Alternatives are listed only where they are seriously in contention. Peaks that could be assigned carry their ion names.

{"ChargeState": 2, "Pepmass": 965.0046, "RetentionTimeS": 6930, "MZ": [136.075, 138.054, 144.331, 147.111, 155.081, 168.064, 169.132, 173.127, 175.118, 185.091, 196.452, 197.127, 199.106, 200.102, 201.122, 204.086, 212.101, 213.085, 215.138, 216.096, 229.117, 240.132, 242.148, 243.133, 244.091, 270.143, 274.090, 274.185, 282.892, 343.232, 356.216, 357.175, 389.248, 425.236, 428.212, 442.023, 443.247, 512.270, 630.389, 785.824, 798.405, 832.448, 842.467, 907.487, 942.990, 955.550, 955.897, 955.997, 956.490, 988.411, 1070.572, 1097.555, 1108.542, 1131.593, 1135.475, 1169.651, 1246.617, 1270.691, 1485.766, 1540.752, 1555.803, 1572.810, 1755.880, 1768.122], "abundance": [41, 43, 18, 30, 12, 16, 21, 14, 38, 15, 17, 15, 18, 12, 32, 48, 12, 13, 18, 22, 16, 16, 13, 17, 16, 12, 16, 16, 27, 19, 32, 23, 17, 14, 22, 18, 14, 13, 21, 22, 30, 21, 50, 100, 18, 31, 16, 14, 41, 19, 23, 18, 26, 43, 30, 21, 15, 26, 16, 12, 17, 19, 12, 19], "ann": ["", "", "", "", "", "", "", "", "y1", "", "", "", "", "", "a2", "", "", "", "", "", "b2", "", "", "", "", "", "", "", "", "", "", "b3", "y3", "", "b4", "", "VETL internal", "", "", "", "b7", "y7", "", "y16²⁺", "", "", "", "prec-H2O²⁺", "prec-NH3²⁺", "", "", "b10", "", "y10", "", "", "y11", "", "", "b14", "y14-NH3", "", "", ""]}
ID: DLQAVRDGLESQVETLR (confident)
Molecular formula: C80H137N25O30
Precursor error: -0.9 ppm
Explained intensity: 33%
Bond coverage: 9 of 16
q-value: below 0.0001
From protein: Desmoplakin b (LOC115591463, A0A671W820)
Protein positions: 1251-1267
Protein's organism: Sparus aurata
Observed mass: 1927.995 Da
Residues whose order the peaks leave open: V5-R6, G8-E10, S11-E14, T15-L16

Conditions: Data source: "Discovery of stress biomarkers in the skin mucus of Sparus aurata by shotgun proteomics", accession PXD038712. Derived from Sparus aurata. Sample conditions: material: skin mucus; treatment: hypoxia. Proteins were proteolysed with trypsin. Acquisition was done on Q Exactive.